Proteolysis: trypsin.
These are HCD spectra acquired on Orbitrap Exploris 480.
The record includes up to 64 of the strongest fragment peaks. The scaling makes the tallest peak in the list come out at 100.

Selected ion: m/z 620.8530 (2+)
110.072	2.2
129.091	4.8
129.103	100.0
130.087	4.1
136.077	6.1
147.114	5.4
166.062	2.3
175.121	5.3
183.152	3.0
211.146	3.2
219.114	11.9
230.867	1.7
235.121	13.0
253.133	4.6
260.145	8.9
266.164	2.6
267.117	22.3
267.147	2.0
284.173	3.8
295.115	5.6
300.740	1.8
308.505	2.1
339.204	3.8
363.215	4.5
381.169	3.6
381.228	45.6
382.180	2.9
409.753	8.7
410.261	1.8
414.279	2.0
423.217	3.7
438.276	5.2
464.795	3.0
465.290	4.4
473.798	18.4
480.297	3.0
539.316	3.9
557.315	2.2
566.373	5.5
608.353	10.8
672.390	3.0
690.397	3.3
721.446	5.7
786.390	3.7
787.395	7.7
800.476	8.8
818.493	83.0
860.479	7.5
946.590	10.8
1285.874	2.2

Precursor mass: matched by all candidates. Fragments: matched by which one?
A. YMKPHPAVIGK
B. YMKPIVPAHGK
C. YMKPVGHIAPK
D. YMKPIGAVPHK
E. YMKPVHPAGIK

D, that is, YMKPIGAVPHK. How many b and y ions match? 8 for A, 9 for B, 8 for C, 13 for D and 8 for E.

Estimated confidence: 0.99
What each peak is:
- 129.103: y1-H2O
- 818.493: y8
- 381.228: y3
- 267.117: a2
- 473.798: y9(2+)
- 235.121: PH internal
- 608.353: y6
- 946.590: y9
- 260.145: MK internal
- 409.753: y8(2+)
- 860.479: b8
- 136.077: imm Y
- 721.446: y7
- 295.115: b2
- 147.114: y1
- 438.276: PIGAV internal
- 363.215: y3-H2O
- 465.290: y9-NH3(2+)
- 130.087: y1-NH3
- 539.316: y10(2+)
- 284.173: y2
- 339.204: PIGA internal
- 211.146: PI internal
- 480.297: y4
- 183.152: PI-CO internal
- 266.164: y2-H2O
- 110.072: imm H
- 267.147: y2-NH3